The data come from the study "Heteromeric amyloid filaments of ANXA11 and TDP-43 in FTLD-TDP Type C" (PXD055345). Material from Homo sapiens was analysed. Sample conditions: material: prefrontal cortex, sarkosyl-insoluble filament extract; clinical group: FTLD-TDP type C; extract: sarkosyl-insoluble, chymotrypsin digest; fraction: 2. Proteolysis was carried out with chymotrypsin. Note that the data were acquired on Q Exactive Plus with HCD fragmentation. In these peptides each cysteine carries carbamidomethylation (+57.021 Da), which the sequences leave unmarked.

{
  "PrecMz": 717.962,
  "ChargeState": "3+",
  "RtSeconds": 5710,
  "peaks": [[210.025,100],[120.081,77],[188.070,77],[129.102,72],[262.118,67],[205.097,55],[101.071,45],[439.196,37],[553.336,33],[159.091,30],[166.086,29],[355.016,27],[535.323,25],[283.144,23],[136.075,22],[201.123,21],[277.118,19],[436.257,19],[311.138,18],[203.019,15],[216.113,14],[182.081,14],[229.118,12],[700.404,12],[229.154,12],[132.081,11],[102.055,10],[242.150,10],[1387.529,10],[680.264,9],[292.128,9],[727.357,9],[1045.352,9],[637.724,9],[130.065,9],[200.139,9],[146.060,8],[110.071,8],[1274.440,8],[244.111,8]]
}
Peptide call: LCHESCEEN[Deamidated]GGLFEVGAGW
How sure: 85%
Also possible: other (confidence 15%)
Matched intensity: 28%; Protein: Peroxisomal multifunctional enzyme type 2 (HSD17B4, P51659); Protein positions: 225-243; Organism: Homo sapiens; Order not shown by the fragments: C2-G11, F13-A17
Ion assignments: 102.055 (imm(E)), 110.071 (imm(H)), 120.081 (imm(F)), 159.091 (imm(W)), 205.097 (y1), 262.118 (y2), 637.724 (b11^2), 680.264 (y18^3), 1274.440 (b11), 1387.529 (b12)